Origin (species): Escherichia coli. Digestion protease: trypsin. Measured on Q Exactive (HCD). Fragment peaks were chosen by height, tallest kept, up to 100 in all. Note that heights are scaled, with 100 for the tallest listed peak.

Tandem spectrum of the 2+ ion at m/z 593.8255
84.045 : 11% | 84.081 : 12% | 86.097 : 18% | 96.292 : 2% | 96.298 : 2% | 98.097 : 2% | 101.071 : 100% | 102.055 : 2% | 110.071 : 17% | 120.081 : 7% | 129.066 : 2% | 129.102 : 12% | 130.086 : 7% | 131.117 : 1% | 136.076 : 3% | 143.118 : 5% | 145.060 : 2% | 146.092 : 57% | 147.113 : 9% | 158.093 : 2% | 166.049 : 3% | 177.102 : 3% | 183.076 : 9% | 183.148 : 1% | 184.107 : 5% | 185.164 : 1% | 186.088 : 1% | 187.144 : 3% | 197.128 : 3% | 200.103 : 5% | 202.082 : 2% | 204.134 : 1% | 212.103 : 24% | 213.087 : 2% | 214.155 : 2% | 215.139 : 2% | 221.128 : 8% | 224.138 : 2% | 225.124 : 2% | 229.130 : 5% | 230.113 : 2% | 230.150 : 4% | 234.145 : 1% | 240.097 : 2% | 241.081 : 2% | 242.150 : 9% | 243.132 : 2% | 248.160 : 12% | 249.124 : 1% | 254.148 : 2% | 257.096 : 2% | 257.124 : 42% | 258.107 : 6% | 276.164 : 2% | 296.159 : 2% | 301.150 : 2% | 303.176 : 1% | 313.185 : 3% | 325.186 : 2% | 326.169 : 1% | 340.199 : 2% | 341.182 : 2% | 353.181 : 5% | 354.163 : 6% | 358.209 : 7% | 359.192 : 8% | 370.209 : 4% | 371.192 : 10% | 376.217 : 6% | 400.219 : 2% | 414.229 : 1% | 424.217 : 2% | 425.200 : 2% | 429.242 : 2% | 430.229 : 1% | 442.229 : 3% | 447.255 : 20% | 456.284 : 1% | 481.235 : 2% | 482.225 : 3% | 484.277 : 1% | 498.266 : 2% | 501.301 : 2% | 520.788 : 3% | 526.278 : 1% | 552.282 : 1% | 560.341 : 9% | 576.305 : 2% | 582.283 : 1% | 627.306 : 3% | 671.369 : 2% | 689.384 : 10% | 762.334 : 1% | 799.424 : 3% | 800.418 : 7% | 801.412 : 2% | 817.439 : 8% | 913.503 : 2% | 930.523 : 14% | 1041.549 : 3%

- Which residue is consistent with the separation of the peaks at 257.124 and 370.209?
  With a residue mass of 113.084, leucine or isoleucine (L/I) matches the gap of 113.085.

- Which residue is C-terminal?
  Lysine [K].

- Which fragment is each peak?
  147.11 y1, 248.16 y2, 376.22 y3, 447.26 y4, 560.34 y5, 689.38 y6, 817.44 y7, 930.52 y8, 129.07 b1, 257.12 b2, 370.21 b3, 498.27 b4, 627.31 b5, 129.10 y1-H2O, 130.09 y1-NH3, 230.15 y2-H2O, 358.21 y3-H2O, 359.19 y3-NH3, 429.24 y4-H2O, 430.23 y4-NH3, 671.37 y6-H2O, 799.42 y7-H2O, 800.42 y7-NH3, 400.22 y7-H2O++, 913.50 y8-NH3, 1041.55 y9-NH3, 520.79 y9-H2O++, 240.10 b2-NH3, 353.18 b3-NH3, 481.24 b4-NH3, 101.07 a1, 229.13 a2, 200.10 int. AQ, 212.10 int. QT-H2O, 214.16 int. QL-CO, 215.14 int. EI-CO, 225.12 int. EI-H2O, 230.11 int. QT, 242.15 int. QL, 243.13 int. EI, 258.11 int. QE, 301.15 int. AQT, 313.19 int. IAQ, 371.19 int. LQE, 442.23 int. QEIA, 484.28 int. LQEI, 84.05 imm E-H2O, 84.08 imm K-NH3, 86.10 imm L/I, 102.06 imm E

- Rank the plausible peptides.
  #1 (cam)-AQLQEIAQTK, 0.85
#2 anything else, 0.15

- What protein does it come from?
  Large ribosomal subunit protein uL11 (rplK, P0A7J9), residues 104 to 113.

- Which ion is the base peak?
  Ion: a1. m/z: 101.071. Corresponds to the first residue (A), charge 1+, minus CO.

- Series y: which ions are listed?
  y1, y2, y3, y4, y5, y6, y7 and y8.

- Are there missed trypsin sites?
  There are none.